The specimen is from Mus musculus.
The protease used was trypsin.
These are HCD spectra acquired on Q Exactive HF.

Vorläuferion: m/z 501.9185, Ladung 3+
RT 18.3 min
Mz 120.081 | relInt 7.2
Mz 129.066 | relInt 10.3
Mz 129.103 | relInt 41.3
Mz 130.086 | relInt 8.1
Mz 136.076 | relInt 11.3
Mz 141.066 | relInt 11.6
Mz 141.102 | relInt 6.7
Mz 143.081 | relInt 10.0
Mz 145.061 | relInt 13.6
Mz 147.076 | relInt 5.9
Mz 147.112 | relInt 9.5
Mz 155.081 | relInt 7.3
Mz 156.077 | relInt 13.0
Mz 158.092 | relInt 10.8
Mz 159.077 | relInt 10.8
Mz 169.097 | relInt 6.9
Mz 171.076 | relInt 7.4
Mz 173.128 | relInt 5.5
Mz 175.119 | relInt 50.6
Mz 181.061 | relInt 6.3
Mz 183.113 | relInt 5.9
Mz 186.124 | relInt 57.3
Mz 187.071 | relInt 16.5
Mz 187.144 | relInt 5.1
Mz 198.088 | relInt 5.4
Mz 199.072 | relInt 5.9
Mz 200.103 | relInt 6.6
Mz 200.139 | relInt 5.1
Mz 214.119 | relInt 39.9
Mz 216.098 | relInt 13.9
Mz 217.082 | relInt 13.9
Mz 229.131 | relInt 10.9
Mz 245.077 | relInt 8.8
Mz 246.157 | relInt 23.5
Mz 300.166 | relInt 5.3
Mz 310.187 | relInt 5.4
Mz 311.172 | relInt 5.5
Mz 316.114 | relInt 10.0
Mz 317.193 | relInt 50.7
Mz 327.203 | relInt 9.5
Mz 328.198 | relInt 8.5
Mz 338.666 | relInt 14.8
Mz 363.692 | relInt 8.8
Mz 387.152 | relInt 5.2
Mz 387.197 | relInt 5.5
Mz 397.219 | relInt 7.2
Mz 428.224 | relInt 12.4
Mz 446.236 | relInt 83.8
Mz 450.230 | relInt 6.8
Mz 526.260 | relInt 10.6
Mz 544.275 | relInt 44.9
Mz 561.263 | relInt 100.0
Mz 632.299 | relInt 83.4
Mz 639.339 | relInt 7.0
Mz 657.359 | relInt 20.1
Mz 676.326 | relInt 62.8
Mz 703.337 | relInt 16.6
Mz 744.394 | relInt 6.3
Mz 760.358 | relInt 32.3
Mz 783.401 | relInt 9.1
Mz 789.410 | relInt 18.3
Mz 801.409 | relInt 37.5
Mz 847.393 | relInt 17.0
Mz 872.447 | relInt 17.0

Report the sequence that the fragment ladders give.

The 3+ precursor at m/z 501.9185 corresponds to a neutral mass of 1502.734 Da.

y series (read from the C-terminus; start 19.018, water plus a proton):
y1 175.119: +156.101 = R
y2 246.157: +71.038 = A
y3 317.193: +71.036 = A
y4 446.236: +129.043 = E
y5 561.263: +115.027 = D
y6 632.299: +71.036 = A
y7 703.337: +71.038 = A
y8 760.358: +57.021 = G
y9 847.393: +87.035 = S
Between the last y ion and the whole peptide (MH+): 656.35 = a gap, not read here

Start at 1.007 (a proton) and follow the b series from the N-terminus:
b2 200.139: +199.132 = possibly A + K
b3 328.198: +128.059 = Q
b5 544.275: +216.077 = possibly C + L/I, or D + T, or E + S
b6 657.359: +113.084 = L/I
b7 744.394: +87.035 = S
b8 801.409: +57.015 = G
b9 872.447: +71.038 = A

Reading, N- to C-terminus: <gap 199.132>Q<gap 216.077>LSGAADEAAR (unresolved stretches are given as masses). I and L are not distinguished.

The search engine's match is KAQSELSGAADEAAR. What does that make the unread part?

- KA: calculated 199.132, observed 199.132
- SE: calculated 216.075, observed 216.077
Whole peptide: calculated 1502.732 Da, measured 1502.734.

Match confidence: near certain
Peak identities:
| m/z | ion |
|---|---|
| 175.119 | y1 |
| 246.157 | y2 |
| 317.193 | y3 |
| 446.236 | y4 |
| 561.263 | y5 |
| 632.299 | y6 |
| 703.337 | y7 |
| 760.358 | y8 |
| 847.393 | y9 |
| 200.139 | b2 |
| 328.198 | b3 |
| 544.275 | b5 |
| 657.359 | b6 |
| 744.394 | b7 |
| 801.409 | b8 |
| 872.447 | b9 |
| 158.092 | y1-NH3 |
| 229.131 | y2-NH3 |
| 300.166 | y3-NH3 |
| 428.224 | y4-H2O |
| 183.113 | b2-NH3 |
| 310.187 | b3-H2O |
| 311.172 | b3-NH3 |
| 397.219 | b4-H2O |
| 526.260 | b5-H2O |
| 363.692 | b7-H2O++ |
| 783.401 | b8-H2O |
| 129.066 | int(GA) |
| 143.081 | int(AA) |
| 145.061 | int(SG) |
| 159.077 | int(AD-CO) |
| 187.071 | int(AD) |
| 198.088 | int(QS-H2O) |
| 199.072 | int(SE-H2O) |
| 200.103 | int(AQ) |
| 216.098 | int(QS) |
| 217.082 | int(SE) |
| 245.077 | int(DE) |
| 316.114 | int(ADE) |
| 387.152 | int(AADE) |